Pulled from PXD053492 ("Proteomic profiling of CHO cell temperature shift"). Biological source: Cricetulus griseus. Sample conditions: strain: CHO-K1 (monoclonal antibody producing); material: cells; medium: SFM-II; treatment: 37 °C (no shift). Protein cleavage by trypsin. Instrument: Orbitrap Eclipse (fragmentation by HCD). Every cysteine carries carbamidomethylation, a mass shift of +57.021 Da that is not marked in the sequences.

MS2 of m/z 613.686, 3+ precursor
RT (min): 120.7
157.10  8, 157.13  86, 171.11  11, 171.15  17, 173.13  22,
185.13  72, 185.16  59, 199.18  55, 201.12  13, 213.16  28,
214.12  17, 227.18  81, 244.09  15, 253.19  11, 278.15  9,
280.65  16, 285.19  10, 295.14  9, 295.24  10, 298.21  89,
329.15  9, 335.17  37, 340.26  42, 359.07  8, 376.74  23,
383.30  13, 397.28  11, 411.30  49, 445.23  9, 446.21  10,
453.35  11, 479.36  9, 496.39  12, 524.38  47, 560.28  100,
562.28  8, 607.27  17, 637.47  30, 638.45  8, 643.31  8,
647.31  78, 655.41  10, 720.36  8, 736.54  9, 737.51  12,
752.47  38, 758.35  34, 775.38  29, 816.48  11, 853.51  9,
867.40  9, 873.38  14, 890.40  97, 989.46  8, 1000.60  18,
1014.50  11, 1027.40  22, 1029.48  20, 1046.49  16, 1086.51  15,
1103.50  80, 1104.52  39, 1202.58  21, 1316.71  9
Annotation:
- y2 +MK, 278.15
- y3 +G, 335.17
- y5 +PQ, 560.28
- y5²⁺, 280.65
- y6 +S, 647.31
- y7 +Q, 775.38
- y8 +D, 890.40
- y9 +V, 989.46
- y10 +G, 1046.49
- y11 +G, 1103.50
- y12 +V, 1202.58
- b2 +AL, 185.13
- b3 +L, 298.21
- b4 +L, 411.30
- b5 +L, 524.38
- b6 +L, 637.47
- b7 +V, 736.54
- y4-NH3, 446.21
- y7-NH3, 758.35
- y8-NH3, 873.38
- y10-NH3, 1029.48
- a2, 157.13
- a4, 383.30
- a5, 496.39
- int. VG, 157.10
- int. LV-CO, 185.16
- int. LL-CO, 199.18
- int. LV, 213.16
- int. VGG, 214.12
- int. LL, 227.18
- int. DQ, 244.09
- int. GGVD, 329.15
- int. LLL, 340.26
- int. LLLL, 453.35
Best candidate: ALLLLLVGGVDQSPQGMK
ID confidence: firm, 99%
Formula: C82H143N21O24S; Intensity explained: 76%; Backbone bonds with an ion: 14 of 17; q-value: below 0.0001; From protein: DNA replication licensing factor MCM7 (Mcm7, A0A8C2MVH8); Location: 353-370; Observed mass: 1838.036 Da